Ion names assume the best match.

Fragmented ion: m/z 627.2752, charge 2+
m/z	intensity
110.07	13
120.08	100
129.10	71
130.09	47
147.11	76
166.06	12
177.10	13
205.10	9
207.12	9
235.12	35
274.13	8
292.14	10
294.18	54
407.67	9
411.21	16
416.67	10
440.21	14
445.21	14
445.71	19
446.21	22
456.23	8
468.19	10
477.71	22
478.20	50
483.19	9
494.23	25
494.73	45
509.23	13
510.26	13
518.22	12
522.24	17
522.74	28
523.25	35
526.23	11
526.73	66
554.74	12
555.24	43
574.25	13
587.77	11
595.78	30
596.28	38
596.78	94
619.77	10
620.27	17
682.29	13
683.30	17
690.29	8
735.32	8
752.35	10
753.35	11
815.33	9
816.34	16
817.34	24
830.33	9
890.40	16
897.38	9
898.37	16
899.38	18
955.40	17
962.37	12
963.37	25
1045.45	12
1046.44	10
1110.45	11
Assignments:
m/z 110.07: imm H
m/z 120.08: imm F
m/z 129.10: y1-H2O
m/z 130.09: y1-NH3
m/z 147.11: y1
m/z 177.10: a2
m/z 205.10: b2
m/z 292.14: int GPH
m/z 294.18: y2
m/z 468.19: y7-NH3^2+
m/z 478.20: int PHQD
m/z 682.29: b6
m/z 815.33: y6
Call: FGPHQDM(ox)MFK (65%); else FGPHQDMM(ox)FK (30%)
The site of the modification is ambiguous.
Source protein: Periplasmic chaperone Spy (spy, Q8XDZ4)
Residues: 44-53
Measured neutral mass: 1252.536 Da

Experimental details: Sample species: Escherichia coli. Protease used: trypsin. Run on Orbitrap Astral.